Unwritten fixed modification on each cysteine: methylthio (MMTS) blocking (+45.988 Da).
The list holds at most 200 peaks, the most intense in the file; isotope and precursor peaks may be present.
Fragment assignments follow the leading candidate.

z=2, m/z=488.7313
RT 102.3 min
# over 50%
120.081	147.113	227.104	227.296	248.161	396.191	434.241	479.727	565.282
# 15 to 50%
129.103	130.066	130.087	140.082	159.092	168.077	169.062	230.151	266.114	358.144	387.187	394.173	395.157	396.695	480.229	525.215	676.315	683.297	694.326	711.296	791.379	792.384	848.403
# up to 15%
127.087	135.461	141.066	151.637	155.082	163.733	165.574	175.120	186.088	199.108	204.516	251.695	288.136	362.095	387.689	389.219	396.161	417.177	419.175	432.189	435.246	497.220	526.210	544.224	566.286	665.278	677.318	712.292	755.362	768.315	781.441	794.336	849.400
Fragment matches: 147.113 -> y1; 248.161 -> y2; 434.241 -> y3; 565.282 -> y4; 694.326 -> y5; 791.379 -> y6; 396.191 -> y6^2; 848.403 -> y7; 186.088 -> b2; 129.103 -> y1-H2O; 130.087 -> y1-NH3; 230.151 -> y2-H2O; 676.315 -> y5-H2O; 387.187 -> y6-H2O^2; 168.077 -> b2-H2O; 169.062 -> b2-NH3; 266.114 -> b3-NH3; 394.173 -> b4-H2O; 395.157 -> b4-NH3; 525.215 -> b5-H2O; 711.296 -> b6-H2O; 479.727 -> parent-H2O^2; 127.087 -> internal GP-CO; 155.082 -> internal GP; 199.108 -> internal PE-CO; 227.104 -> internal PE; 288.136 -> internal WT; 358.144 -> internal PEM; 419.175 -> internal MWT; 544.224 -> internal PEMW; 159.092 -> imm(W); 387.689 -> y6-H2O^2 isotope; 396.161 -> b4-NH3 isotope; 396.695 -> y6^2 isotope; 435.246 -> y3 isotope; 480.229 -> parent-H2O^2 isotope; 566.286 -> y4 isotope; 677.318 -> y5-H2O isotope; 792.384 -> y6 isotope; 849.400 -> y7 isotope
Matches:
  QGPEMWTK	secure, 99%
Mods: none
Formula: C43H65N11O13S
Calculated monoisotopic mass: 975.4484 Da
Mass error: -0.4 ppm
Share of listed intensity explained: 75%
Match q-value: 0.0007
Cleavage: one end was not made by the enzyme

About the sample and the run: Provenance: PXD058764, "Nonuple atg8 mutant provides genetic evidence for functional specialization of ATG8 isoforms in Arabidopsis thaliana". This one is from Arabidopsis thaliana. Sample details: strain: Col-0; material: seedlings, 7-day-old; extract: streptavidin pull-down of biotinylated proteins, on-bead trypsin digest. The enzyme used for digestion was trypsin. How were the spectra acquired? On Orbitrap Exploris 480, using HCD.